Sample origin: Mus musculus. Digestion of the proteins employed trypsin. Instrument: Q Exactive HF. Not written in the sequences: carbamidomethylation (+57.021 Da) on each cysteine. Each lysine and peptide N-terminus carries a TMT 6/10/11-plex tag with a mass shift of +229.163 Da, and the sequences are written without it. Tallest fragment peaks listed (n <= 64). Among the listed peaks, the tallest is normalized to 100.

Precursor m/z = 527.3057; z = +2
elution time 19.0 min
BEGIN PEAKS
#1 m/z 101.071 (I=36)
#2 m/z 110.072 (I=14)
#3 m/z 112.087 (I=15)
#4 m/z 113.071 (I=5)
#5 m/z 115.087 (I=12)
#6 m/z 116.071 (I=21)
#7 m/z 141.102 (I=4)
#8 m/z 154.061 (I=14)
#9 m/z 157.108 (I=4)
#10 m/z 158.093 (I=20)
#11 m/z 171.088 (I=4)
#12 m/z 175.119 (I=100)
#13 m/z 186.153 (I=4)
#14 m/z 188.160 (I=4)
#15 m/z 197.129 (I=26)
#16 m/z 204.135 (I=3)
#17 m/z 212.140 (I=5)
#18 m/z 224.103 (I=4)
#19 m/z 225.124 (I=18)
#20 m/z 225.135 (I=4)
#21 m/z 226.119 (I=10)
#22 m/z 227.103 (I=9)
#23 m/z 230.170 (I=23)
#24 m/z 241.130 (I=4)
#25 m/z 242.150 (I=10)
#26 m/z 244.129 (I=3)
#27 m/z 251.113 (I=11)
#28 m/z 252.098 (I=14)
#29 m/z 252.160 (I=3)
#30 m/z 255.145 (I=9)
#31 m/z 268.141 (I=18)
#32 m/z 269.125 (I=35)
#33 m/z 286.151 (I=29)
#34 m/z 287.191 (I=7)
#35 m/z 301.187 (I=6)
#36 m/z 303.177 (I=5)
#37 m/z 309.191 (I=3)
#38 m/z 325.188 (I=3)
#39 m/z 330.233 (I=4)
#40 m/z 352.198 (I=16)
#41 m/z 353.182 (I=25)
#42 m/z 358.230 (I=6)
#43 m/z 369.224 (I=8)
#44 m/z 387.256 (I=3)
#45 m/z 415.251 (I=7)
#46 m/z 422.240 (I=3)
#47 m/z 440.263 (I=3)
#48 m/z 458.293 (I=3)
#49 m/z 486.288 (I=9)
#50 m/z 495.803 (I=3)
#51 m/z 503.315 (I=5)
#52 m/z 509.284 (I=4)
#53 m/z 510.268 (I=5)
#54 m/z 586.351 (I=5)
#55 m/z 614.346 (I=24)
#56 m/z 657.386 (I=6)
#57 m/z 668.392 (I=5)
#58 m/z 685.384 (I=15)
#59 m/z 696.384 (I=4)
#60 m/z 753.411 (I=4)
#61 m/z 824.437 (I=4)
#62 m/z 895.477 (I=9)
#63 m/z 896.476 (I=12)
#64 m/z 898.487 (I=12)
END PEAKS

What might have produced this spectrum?
GQAQAPPR - firm

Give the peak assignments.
{"immonium Q": 101.071, "immonium R-NH3": 112.087, "y1-H2O": 157.108, "y1-NH3": 158.093, "y1": 175.119, "intact tag": 230.170, "y2-NH3": 255.145, "b1": 287.191, "y3-NH3": 352.198, "y3": 369.224, "a2": 387.256, "b2": 415.251, "y4": 440.263, "a3": 458.293, "b3": 486.288, "a4": 586.351, "b4": 614.346, "a5": 657.386, "b5": 685.384}

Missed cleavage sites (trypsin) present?
Count: 0.

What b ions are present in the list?
b1, b2, b3, b4 and b5.

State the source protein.
Myelin-associated glycoprotein (Mag, P20917), residues 478 to 485.